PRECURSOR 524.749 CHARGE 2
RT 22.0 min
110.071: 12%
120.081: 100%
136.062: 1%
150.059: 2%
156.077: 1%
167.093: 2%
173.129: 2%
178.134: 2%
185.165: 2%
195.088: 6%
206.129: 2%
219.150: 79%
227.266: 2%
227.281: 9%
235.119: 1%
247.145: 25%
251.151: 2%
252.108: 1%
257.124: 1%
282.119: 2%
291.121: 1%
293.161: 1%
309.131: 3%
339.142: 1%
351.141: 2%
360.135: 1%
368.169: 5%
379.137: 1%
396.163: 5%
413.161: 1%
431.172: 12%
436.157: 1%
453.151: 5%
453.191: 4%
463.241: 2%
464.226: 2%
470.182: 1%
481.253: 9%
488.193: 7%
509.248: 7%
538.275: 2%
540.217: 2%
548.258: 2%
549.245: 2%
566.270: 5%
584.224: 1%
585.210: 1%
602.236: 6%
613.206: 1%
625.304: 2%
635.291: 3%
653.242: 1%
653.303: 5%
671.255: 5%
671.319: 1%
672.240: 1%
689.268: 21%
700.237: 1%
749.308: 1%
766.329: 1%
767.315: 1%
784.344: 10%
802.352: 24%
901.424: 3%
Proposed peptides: {"FVLSNGHGSM": 0.99}
Calculated monoisotopic mass: 1047.4808 Da
Share of listed intensity explained: 77%
Bonds covered: 7 of 9
Termini: one end was not made by the enzyme
Fragment matches: 150.059 y1; 431.172 y4; 488.193 y5; 602.236 y6; 689.268 y7; 802.352 y8; 901.424 y9; 247.145 b2; 413.161 y4-H2O; 470.182 y5-H2O; 584.224 y6-H2O; 585.210 y6-NH3; 671.255 y7-H2O; 672.240 y7-NH3; 784.344 y8-H2O; 219.150 a2; 167.093 internal-GH-CO; 195.088 internal-GH; 252.108 internal-GHG; 282.119 internal-HGS; 309.131 internal-NGH; 339.142 internal-GHGS; 396.163 internal-SNGH; 110.071 imm H; 120.081 imm F

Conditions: The enzyme used for digestion was trypsin. The method of fragmentation was HCD.